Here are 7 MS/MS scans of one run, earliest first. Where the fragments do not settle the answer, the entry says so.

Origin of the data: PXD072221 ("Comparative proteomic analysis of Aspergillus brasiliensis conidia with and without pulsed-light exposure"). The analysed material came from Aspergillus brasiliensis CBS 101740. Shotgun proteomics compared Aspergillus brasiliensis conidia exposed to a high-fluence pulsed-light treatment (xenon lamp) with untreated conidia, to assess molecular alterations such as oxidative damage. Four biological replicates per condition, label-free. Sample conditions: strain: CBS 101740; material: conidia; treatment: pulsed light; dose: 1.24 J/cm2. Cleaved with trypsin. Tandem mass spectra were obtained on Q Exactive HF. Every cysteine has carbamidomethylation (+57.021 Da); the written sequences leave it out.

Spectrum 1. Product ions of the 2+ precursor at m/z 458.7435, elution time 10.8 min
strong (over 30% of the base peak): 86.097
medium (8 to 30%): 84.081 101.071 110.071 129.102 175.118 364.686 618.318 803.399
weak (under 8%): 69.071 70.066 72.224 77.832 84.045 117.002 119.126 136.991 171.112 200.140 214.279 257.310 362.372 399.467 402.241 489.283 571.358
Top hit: IGQESNLR
Probability correct: 0.85
Also possible: something unlisted (prob. 0.15)
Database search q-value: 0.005
Labelled peaks: 175.118 y1, 402.241 y3, 618.318 y5, 803.399 y7, 171.112 b2, 364.686 y6-H2O 2+, 84.045 E-H2O immonium, 86.097 L/I immonium, 101.071 Q immonium

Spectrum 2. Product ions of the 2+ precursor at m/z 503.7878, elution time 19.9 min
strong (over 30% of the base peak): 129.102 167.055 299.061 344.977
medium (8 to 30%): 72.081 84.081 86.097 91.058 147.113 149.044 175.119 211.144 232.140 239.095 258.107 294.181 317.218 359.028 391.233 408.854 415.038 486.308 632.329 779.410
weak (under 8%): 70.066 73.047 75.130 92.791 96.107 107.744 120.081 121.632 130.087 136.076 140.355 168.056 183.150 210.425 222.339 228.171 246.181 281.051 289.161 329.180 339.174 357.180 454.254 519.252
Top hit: VKFITADGR
Probability correct: 0.90
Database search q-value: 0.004
Labelled peaks: 175.119 y1, 232.140 y2, 519.252 y5, 779.410 y7, 454.254 y8 2+, 228.171 b2, 211.144 b2-NH3, 72.081 V immonium, 84.081 K-NH3 immonium, 86.097 L/I immonium, 120.081 F immonium

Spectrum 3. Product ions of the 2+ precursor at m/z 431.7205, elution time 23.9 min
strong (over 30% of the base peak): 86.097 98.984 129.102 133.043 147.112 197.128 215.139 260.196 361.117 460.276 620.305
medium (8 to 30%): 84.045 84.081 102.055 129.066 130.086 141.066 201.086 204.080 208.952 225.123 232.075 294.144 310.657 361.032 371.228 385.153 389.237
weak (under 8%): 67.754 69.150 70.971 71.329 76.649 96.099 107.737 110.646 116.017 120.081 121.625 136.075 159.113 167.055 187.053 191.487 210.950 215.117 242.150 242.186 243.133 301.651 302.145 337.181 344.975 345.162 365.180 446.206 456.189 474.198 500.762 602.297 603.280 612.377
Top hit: EMAAAELK
Probability correct: 0.70
Also possible: something unlisted (prob. 0.30)
Labelled peaks: 147.112 y1, 260.196 y2, 389.237 y3, 460.276 y4, 474.198 b5, 129.102 y1-H2O, 130.086 y1-NH3, 242.186 y2-H2O, 371.228 y3-H2O, 385.153 b4-H2O, 456.189 b5-H2O, 102.055 a1, 446.206 a5, 84.045 E-H2O immonium, 84.081 K-NH3 immonium, 86.097 L/I immonium

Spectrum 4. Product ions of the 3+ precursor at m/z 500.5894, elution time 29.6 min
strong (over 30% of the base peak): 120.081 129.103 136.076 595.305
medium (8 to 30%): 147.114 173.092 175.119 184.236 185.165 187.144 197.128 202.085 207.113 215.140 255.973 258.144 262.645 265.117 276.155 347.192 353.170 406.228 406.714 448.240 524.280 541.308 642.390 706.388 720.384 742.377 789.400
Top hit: unassigned

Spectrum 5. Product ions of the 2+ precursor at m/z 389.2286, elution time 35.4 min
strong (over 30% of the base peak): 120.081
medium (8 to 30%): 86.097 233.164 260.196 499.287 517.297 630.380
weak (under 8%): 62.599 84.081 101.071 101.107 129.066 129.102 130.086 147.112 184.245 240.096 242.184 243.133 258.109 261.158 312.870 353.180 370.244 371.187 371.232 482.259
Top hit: FIGAIEK
Probability correct: 0.35
Also possible: FIDAAIK (prob. 0.25); something unlisted (prob. 0.40)
Labelled peaks for the leading candidate: 147.112 y1, 517.297 y5, 630.380 y6, 261.158 b2, 129.102 y1-H2O, 130.086 y1-NH3, 371.232 y3-H2O, 499.287 y5-H2O, 233.164 a2, 101.071 int GA-CO, 129.066 int GA, 243.133 int IE, 84.081 K-NH3 immonium, 86.097 L/I immonium, 101.107 K immonium, 120.081 F immonium

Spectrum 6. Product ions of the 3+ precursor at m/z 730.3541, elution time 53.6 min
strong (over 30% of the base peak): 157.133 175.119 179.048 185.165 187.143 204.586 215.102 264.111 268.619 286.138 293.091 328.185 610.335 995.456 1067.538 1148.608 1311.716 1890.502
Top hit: none found

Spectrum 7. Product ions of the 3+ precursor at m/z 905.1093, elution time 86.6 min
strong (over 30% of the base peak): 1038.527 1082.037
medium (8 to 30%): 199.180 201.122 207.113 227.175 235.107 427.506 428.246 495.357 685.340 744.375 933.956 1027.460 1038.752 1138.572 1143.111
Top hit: none found